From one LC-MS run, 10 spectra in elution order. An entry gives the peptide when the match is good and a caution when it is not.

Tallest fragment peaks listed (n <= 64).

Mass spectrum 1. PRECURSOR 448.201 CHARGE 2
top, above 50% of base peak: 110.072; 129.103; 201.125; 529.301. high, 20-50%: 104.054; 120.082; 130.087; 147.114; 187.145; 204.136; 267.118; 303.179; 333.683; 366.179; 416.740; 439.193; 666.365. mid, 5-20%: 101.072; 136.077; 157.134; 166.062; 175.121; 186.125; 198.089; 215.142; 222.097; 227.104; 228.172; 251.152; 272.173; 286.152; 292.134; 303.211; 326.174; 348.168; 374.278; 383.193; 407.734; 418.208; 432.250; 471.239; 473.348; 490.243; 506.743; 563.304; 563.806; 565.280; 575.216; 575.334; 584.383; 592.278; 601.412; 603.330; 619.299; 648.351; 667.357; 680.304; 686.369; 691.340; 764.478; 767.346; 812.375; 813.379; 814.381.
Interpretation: QSDFDQR (prob. 95%)
Modifications: none; Calculated monoisotopic mass: 894.3832 Da; Order not shown by the fragments: none
Fragment ions: 101.072: a1; 120.082: imm(F); 175.121: y1; 198.089: b2-H2O; 286.152: y2-NH3; 303.179: y2; 418.208: y3; 439.193: parent-H2O++; 565.280: y4; 575.216: b5-H2O; 680.304: y5; 767.346: y6

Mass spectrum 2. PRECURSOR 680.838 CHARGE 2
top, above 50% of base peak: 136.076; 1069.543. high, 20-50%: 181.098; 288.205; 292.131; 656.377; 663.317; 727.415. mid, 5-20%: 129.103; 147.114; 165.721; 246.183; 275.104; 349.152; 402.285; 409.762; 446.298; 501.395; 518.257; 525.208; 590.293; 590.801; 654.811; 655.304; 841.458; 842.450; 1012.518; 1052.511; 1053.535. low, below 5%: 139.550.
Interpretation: YQGGNNAGH[Oxidation]TVVK (prob. 70%)
Fragment ions: 129.103: y1-H2O; 136.076: imm(Y); 147.114: y1; 246.183: y2; 275.104: b2-NH3; 292.131: b2; 349.152: b3; 446.298: y4; 656.377: y6; 727.415: y7; 841.458: y8; 1012.518: y10; 1052.511: y11-NH3; 1069.543: y11

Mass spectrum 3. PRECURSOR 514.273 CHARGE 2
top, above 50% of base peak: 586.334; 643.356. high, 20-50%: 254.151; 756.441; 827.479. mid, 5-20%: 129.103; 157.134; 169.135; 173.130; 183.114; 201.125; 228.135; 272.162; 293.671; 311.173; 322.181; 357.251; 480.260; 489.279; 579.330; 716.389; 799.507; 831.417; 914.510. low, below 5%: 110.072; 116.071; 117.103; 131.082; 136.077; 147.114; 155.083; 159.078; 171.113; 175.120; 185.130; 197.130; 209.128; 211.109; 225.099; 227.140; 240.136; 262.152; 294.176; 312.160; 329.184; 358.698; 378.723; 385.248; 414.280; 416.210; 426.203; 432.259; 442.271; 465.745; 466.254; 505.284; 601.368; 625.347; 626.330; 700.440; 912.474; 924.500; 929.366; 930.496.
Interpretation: PVDHVAFSR (prob. 90%)
Modifications: none; Calculated monoisotopic mass: 1026.5247 Da; Order not shown by the fragments: A6-F7
Fragment ions: 110.072: imm(H); 169.135: a2; 175.120: y1; 197.130: b2; 262.152: y2; 312.160: b3; 358.698: y6++; 416.210: y7++; 465.745: y8++; 480.260: y4; 579.330: y5; 716.389: y6; 831.417: y7; 912.474: y8-H2O

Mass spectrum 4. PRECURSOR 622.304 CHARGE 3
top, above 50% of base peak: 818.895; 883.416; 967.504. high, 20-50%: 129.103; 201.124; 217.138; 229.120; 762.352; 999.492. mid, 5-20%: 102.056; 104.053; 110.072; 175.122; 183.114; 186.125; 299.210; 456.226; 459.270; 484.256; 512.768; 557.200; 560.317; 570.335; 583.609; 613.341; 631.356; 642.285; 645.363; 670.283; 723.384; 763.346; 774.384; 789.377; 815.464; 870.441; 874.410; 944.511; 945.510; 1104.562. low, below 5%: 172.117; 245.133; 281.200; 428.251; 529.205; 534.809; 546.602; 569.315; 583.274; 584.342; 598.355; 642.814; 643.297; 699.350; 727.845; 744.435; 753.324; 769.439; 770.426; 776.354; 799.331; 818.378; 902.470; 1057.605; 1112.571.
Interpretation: not identified

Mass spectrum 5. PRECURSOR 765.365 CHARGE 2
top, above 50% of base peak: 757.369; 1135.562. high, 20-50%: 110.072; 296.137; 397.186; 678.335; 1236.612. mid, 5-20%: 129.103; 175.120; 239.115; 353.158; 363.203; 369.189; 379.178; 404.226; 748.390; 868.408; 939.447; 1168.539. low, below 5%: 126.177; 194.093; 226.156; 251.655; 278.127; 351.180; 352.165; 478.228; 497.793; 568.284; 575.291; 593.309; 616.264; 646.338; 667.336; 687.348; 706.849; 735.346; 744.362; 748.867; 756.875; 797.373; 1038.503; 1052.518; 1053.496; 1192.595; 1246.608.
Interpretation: TGHTPVAAM[Oxidation]FD[Dehydrated]QTR (prob. 20%); else TGHTPVAAM[Oxidation]FDQT[Dehydrated]R (prob. 5%)
Localization is not certain.
Fragment ions under the best match: 110.072: imm(H); 175.120: y1; 278.127: b3-H2O; 296.137: b3; 369.189: a4; 379.178: b4-H2O; 397.186: b4; 404.226: y3; 593.309: b6; 646.338: b7-H2O

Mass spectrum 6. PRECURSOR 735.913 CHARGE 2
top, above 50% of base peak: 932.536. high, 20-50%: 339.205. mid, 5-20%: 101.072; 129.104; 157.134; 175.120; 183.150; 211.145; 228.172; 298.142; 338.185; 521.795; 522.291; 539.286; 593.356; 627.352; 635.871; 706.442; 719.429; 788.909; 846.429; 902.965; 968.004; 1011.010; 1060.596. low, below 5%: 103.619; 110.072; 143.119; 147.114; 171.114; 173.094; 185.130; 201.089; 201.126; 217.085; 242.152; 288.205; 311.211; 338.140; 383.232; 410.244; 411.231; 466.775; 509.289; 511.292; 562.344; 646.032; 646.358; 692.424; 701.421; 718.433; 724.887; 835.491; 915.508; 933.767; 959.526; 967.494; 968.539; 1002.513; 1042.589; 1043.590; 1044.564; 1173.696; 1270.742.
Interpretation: AEPLQPELPAHLR (prob. 99%)
Modifications: none; Calculated monoisotopic mass: 1469.7991 Da; Order not shown by the fragments: A1-E2, P9-H11
Fragment ions: 101.072: imm(Q); 110.072: imm(H); 173.094: a2; 175.120: y1; 183.150: PL-CO internal; 201.089: b2; 211.145: PL internal; 242.152: LQ internal; 288.205: y2; 298.142: b3; 339.205: PLQ internal; 383.232: a4; 411.231: b4; 466.775: y8++; 511.292: a5; 521.795: y9-H2O++; 522.291: y9-NH3++; 539.286: b5; 593.356: y5; 627.352: y11-NH3++; 635.871: y11++; 706.442: y6; 835.491: y7; 915.508: y8-NH3; 932.536: y8; 1042.589: y9-H2O; 1060.596: y9; 1173.696: y10; 1270.742: y11

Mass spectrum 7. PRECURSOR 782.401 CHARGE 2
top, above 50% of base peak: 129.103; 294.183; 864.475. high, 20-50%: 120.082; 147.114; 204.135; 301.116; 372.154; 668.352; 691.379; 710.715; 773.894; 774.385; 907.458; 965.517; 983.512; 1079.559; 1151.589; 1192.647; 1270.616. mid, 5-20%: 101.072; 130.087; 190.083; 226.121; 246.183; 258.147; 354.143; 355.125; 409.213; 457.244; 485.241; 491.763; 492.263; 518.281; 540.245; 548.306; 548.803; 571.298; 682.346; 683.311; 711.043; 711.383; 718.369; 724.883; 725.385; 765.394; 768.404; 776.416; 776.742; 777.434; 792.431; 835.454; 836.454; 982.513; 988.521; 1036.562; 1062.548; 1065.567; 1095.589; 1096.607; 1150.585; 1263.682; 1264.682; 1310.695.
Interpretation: N[Deamidated]GQALNTPVKMDFK (prob. 95%)
Modifications: deamidation on N1; Calculated monoisotopic mass: 1562.7763 Da; Order not shown by the fragments: G2-Q3, P8-V9
Fragment ions: 101.072: imm(Q); 120.082: imm(F); 129.103: y1-H2O; 130.087: y1-NH3; 147.114: y1; 294.183: y2; 301.116: b3; 354.143: b4-H2O; 355.125: b4-NH3; 372.154: b4; 409.213: y3; 457.244: a5; 485.241: b5; 540.245: y4; 571.298: PVKMD internal; 668.352: y5; 683.311: b7-NH3; 718.369: PVKMDF internal; 724.883: y13++; 725.385: y13++ iso1; 773.894: parent-NH3++; 864.475: y7; 965.517: y8; 1062.548: y9-NH3; 1079.559: y9; 1192.647: y10; 1263.682: y11; 1264.682: y11 iso1; 1270.616: b12

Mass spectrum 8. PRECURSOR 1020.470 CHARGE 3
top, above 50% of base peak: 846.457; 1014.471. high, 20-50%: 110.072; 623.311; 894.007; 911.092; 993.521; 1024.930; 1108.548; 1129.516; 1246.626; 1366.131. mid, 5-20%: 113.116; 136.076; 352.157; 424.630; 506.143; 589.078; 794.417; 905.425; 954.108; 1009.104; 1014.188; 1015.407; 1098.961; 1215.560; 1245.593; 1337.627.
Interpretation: QAEGPFGDHYGYYSLQ[Deamidated]HDFPVFQAER (prob. 75%)
Fragment ions: 110.072: imm(H); 136.076: imm(Y); 623.311: y10++; 846.457: y7; 911.092: y23+++; 954.108: y24+++; 993.521: y8; 1014.471: parent-H2O+++; 1024.930: b18-H2O++; 1098.961: b19-NH3++; 1108.548: y9; 1129.516: y18++; 1215.560: y20++; 1245.593: y10; 1337.627: y22++; 1366.131: y23++

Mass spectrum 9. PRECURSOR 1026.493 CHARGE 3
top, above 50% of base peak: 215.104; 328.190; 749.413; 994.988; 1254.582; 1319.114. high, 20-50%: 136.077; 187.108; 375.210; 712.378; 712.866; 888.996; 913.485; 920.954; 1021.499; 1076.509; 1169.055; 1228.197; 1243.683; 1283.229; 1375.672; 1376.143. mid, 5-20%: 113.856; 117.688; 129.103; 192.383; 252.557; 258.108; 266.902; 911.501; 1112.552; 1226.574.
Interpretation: unidentified

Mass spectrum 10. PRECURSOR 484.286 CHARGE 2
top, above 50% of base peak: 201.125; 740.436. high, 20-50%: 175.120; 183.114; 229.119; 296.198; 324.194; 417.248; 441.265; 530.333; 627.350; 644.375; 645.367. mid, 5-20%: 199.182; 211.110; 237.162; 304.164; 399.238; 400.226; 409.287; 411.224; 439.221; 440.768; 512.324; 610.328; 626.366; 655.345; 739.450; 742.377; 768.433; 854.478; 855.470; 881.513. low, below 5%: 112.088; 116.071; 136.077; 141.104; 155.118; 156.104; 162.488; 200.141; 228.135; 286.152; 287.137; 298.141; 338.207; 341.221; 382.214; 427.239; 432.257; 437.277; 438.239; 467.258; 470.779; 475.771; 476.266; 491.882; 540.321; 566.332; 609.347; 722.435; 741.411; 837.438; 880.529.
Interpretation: unidentified

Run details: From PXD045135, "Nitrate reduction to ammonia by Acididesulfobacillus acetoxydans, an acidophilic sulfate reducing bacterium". The sample was obtained from Acididesulfobacillus acetoxydans. Cells sonicated, proteins reduced, alkylated, captured by protein aggregation capture, trypsin digested, C8 cleanup; nanoLC EASY-nLC1000 C18 50 min gradient, Orbitrap Exploris 480 DDA, MaxQuant LFQ. Conditions of this sample: strain: DSM 29876; material: cells; medium: anoxic basal medium with glycerol and yeast extract; time: mid-exponential phase; treatment: nitrate as electron acceptor (20 mM nitrate). Enzyme used for proteolysis: trypsin. Fragmentation by HCD; spectra measured on Orbitrap Exploris 480.